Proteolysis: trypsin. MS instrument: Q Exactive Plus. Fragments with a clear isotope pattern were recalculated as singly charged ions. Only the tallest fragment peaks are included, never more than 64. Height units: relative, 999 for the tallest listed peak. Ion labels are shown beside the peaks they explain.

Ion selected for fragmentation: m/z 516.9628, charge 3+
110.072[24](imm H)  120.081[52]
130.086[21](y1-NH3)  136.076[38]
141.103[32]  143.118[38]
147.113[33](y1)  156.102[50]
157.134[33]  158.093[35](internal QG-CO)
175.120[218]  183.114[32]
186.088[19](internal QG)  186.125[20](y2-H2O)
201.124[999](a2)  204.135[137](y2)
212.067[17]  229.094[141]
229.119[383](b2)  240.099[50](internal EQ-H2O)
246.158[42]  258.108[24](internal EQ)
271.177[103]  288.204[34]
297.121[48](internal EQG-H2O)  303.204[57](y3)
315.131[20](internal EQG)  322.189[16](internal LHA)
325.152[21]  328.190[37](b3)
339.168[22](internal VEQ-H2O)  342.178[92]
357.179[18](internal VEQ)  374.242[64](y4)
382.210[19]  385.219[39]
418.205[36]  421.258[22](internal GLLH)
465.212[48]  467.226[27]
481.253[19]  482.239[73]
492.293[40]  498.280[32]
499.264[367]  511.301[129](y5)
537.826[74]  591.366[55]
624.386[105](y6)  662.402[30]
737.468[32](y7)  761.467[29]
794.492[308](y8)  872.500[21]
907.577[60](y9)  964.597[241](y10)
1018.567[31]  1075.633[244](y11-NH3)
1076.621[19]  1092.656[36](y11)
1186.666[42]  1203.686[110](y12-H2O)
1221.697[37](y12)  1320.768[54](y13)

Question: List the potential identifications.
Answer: DIVEQGLGLLHAVGK
Confidence in the match: very high

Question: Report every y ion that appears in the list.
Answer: y1, y2, y3, y4, y5, y6, y7, y8, y9, y10, y11, y12 and y13.